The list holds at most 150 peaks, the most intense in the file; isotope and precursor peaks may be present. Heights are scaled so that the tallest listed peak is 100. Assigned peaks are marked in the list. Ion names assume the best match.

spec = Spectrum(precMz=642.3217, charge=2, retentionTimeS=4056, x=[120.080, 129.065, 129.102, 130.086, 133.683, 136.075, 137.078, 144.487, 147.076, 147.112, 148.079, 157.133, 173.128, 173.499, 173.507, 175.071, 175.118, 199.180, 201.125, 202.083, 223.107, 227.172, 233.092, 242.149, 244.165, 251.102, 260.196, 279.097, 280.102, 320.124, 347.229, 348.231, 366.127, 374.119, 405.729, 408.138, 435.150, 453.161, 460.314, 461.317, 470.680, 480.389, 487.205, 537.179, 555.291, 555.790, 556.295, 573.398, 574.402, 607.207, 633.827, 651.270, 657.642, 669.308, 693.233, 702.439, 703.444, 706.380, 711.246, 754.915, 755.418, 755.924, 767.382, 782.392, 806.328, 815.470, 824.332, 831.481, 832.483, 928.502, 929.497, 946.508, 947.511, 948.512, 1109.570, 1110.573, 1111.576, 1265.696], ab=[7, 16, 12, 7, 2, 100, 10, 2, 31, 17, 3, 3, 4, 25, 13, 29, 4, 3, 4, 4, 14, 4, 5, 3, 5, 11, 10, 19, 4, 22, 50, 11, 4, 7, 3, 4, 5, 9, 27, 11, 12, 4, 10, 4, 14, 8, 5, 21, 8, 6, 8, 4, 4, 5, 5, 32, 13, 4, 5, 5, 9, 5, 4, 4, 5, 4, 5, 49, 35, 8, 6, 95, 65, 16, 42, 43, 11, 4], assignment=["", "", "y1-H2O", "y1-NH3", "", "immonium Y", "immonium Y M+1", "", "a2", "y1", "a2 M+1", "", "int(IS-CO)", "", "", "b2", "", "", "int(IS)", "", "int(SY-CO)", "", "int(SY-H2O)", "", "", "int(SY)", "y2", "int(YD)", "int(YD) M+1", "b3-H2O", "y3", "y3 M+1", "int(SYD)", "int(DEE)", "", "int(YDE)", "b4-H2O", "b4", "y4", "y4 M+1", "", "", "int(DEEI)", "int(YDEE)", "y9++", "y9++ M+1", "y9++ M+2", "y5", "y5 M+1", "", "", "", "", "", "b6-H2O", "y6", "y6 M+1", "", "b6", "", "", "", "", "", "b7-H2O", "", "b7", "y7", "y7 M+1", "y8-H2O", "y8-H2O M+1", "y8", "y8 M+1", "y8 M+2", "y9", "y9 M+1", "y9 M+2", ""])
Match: SSYDEEIISLK (confident)
Formula: C56H90N12O22 | Calculated monoisotopic mass: 1282.6293 Da | Mass error: -0.3 ppm | Bond coverage: 9 of 10 | Stretches of unproven order: none

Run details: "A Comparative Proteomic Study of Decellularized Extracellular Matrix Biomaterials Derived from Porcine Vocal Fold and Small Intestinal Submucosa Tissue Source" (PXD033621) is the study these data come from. Sample origin: Sus scrofa. Digestion: trypsin. Source instrument: Orbitrap Fusion.